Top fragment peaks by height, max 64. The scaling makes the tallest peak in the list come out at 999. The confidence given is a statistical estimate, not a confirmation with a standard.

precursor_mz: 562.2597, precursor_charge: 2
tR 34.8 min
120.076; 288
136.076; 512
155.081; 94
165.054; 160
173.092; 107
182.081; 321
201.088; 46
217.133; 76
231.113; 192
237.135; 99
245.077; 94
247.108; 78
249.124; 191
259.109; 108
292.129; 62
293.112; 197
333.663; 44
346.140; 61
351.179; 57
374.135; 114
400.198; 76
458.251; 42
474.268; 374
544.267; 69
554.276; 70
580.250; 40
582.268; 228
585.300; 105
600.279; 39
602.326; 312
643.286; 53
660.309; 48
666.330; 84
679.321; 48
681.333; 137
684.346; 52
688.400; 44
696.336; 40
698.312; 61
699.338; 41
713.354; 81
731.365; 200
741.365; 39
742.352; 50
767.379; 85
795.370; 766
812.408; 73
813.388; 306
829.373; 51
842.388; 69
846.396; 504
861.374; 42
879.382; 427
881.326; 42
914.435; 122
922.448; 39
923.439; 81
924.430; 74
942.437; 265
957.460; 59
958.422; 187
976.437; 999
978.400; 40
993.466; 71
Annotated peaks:
182.081	y1
879.382	y7
976.437	y8
458.251	b4
684.346	b6
813.388	b7
942.437	b8
293.112	y2-H2O
861.374	y7-H2O
958.422	y8-H2O
666.330	b6-H2O
217.133	a2
914.435	a8
155.081	int PG
136.076	Y immonium
Likeliest peptide: FPGRPEEEY (99%)
Molecular formula: C51H70N12O17 | Monoisotopic mass: 1122.4982 Da | Intensity explained: 39% | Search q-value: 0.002 | From protein: ATP-binding cassette sub-family F member 3 (ABCF3, Q9NUQ8) | Stretches of unproven order: G3-R4, P5-E6

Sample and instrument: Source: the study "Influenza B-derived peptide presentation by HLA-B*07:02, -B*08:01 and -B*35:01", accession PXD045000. Derived from Homo sapiens. The sample: strain: C1R.B*35:01; material: B-lymphoblastoid cells; genotype: transfected with HLA-B*35:01; treatment: uninfected; extract: HLA class I peptides immunopurified with W6/32 antibody; fraction: pool 2. The peptides were analyzed without enzymatic digestion. Analysis was carried out on Q Exactive.